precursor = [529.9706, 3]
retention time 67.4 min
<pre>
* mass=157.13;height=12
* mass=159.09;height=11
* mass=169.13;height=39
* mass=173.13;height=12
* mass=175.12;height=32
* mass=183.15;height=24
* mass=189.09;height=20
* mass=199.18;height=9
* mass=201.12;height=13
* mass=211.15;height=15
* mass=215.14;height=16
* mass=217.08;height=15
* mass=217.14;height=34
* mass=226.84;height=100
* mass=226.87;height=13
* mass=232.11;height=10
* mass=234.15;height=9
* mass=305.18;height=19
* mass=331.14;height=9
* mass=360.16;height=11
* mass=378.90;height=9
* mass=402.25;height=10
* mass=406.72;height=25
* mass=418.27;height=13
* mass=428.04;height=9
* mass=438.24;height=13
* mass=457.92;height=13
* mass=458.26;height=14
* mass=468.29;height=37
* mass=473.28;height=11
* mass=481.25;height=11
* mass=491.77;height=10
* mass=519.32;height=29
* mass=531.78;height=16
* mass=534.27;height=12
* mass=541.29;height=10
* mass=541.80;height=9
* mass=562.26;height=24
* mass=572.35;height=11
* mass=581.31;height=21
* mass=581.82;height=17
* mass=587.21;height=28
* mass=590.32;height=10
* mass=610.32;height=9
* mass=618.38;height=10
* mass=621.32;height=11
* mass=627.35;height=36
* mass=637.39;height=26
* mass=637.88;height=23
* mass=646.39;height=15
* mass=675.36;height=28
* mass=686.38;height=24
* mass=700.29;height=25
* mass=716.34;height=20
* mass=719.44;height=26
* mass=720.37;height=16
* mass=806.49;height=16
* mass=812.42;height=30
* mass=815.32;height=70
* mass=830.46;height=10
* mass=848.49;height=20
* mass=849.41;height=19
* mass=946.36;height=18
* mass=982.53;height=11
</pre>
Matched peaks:
201.12  y4-NH3 2+
234.15  y2
305.18  y3
418.27  y4
519.32  y5
610.32  b6-NH3
618.38  y6
627.35  b6
719.44  y7
830.46  y8-H2O
848.49  y8
Putative IDs:
1) AEKINALETVTIASK (prob. 99%)
Modifications: none; Formula: C69H122N18O24; Matched intensity: 16%; Cleavages seen: 8 of 14; Protein's organism: Escherichia coli; Precursor neutral mass: 1586.890 Da; Order not fixed by the main ion series: A1-A6, S14-K15

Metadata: The sample was sourced from Escherichia coli. The sample: material: cells. Proteolysis was carried out with trypsin. Frag. method: HCD.